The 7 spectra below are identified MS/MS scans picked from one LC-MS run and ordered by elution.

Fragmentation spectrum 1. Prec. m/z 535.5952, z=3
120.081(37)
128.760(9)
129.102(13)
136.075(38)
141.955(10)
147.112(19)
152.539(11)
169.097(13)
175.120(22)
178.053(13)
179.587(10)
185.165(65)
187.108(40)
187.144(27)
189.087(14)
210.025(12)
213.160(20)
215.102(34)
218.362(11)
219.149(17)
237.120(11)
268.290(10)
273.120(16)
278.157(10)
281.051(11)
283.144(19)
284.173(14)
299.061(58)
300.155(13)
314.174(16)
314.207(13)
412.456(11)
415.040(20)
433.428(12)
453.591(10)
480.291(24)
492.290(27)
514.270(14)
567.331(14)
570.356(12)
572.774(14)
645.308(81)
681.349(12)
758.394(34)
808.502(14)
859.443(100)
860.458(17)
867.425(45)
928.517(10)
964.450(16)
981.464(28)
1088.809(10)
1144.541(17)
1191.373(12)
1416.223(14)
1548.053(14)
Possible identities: {"VDVFYNGENSPVHK": "confident"}
Fragment annotation:
y1	147.112
y2	284.173
y4	480.291
y5	567.331
y8	867.425
y9	981.464
y10	1144.541
y10^2	572.774
b2	215.102
b3	314.174
y1-H2O	129.102
y9-NH3	964.450
a2	187.108
immonium F	120.081
immonium Y	136.075

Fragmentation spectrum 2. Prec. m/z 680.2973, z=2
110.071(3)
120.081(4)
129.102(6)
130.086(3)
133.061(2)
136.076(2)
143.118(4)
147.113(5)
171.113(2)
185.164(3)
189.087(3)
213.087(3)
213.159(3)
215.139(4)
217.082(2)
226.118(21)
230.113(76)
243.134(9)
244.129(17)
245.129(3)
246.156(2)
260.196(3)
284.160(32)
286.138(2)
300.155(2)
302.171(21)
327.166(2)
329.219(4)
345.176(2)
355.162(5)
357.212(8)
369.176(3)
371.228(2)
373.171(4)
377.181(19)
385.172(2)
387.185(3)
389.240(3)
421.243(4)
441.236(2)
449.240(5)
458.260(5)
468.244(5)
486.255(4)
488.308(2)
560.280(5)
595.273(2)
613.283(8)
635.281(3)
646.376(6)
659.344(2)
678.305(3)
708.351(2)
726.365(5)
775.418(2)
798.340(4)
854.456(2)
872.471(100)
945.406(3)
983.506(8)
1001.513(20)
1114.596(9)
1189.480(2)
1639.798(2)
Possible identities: {"GIDEFYAQC(+57.02)EK": "fairly confident"}
Fragment annotation:
y1	147.113
y5	635.281
y6	798.340
y7	945.406
y9	1189.480
b2	171.113
b3	286.138
y1-H2O	129.102
y1-NH3	130.086
a2	143.118
immonium F	120.081
immonium Y	136.076

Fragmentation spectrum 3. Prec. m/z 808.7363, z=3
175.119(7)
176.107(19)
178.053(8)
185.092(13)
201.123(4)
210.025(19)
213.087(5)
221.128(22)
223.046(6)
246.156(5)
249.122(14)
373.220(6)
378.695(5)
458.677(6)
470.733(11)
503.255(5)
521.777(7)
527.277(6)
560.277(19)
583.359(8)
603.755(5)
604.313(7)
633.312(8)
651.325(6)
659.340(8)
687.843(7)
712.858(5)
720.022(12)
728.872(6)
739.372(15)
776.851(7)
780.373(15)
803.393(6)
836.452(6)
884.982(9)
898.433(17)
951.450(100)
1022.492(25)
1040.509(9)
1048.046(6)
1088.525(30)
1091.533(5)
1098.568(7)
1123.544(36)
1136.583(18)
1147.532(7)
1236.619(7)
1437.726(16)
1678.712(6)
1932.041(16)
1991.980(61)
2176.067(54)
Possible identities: {"FTPSPVHDGLHLTAPDGSSAYVR": "fairly confident"}
Fragment annotation:
y1	175.119
y7	739.372
y9	951.450
y10	1022.492
y11	1123.544
y12	1236.619
y17^2	898.433
y19	1991.980
y21	2176.067
y21^2	1088.525
b2	249.122
b12^2	651.325
a2	221.128
int PS	185.092
int PD	213.087

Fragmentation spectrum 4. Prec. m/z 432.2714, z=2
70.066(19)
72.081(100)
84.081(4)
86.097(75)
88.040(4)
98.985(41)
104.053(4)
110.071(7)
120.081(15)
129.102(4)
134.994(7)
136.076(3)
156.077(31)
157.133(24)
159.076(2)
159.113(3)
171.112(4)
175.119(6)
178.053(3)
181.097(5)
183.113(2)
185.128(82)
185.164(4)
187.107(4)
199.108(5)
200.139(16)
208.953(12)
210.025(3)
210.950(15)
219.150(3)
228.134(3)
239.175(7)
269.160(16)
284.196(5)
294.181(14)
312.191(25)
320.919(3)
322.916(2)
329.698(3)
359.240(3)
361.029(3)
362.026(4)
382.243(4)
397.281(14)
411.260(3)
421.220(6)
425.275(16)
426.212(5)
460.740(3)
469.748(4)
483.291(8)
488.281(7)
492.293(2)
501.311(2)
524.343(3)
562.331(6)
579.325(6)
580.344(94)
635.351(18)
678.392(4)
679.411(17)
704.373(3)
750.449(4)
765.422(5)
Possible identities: {"LAVPTLIH": "confident"}
Fragment annotation:
y1	156.077
y2	269.160
y3	382.243
y4	483.291
y5	580.344
y6	679.411
y7	750.449
b2	185.128
b3	284.196
y5-H2O	562.331
a2	157.133
int AV	171.112
int PT-H2O	181.097
int PT	199.108
int PTL-H2O	294.181
int PTL	312.191
int VPTL	411.260
int PTLI	425.275
immonium P	70.066
immonium V	72.081
immonium L/I	86.097
immonium H	110.071

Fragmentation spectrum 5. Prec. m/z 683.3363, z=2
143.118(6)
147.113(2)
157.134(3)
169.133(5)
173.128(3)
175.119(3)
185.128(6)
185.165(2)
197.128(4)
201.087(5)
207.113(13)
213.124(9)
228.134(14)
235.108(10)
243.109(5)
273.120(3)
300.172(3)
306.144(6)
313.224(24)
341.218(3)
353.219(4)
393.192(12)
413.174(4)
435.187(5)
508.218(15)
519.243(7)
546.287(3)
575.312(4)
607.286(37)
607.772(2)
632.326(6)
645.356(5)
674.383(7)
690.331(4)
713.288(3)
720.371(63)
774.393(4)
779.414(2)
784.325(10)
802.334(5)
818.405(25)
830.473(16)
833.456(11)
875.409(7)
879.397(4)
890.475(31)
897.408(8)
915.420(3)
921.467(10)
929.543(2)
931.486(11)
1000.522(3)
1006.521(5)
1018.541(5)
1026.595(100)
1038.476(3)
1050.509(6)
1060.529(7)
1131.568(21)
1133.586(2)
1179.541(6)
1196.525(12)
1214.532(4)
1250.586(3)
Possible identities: {"AYAEIWLDQEK": "confident"}
Fragment annotation:
y1	147.113
y4	519.243
y5	632.326
y6	818.405
y7	931.486
y8	1060.529
y9	1131.568
b2	235.108
b3	306.144
b4	435.187
a2	207.113

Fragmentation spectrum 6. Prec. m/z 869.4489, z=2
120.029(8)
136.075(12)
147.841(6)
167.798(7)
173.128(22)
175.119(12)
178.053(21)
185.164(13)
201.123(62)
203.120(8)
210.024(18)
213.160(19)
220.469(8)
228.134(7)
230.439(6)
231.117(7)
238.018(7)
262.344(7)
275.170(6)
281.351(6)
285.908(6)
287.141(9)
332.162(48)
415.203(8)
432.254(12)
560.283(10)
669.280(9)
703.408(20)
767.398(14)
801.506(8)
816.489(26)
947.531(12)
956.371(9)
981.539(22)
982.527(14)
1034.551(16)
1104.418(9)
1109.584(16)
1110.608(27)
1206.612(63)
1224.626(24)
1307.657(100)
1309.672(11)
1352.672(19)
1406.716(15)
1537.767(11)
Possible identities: {"TVMVTGDSMLTAVSVAR": "confident"}
Fragment annotation:
y1	175.119
y4	432.254
y7	703.408
y8	816.489
y9	947.531
y10	1034.551
y12	1206.612
y13	1307.657
y14	1406.716
y15	1537.767
b2	201.123
b3	332.162
a2	173.128
int VM-CO	203.120
int VM	231.117

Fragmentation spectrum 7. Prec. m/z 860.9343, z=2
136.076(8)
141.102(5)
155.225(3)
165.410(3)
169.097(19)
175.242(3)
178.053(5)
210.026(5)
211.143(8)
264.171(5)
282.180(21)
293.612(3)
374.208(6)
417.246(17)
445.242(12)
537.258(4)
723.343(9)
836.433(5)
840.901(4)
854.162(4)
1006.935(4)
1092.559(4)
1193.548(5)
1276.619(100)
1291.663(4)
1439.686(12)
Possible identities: {"APLYPDDILWNFEK": "fairly confident"}
Fragment annotation:
y4	537.258
y5	723.343
y6	836.433
y10	1276.619
y11	1439.686
b2	169.097
b3	282.180
b4	445.242
b3-H2O	264.171
a2	141.102
a4	417.246
int PL	211.143
int PLY	374.208
immonium Y	136.076

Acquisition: Affinity-purification mass spectrometry was used to map physical interactions between 26 SARS-CoV-2 proteins, used as baits, and human host proteins in cultured human cells, to find druggable host factors. The digestion used trypsin. Run on Q Exactive Plus.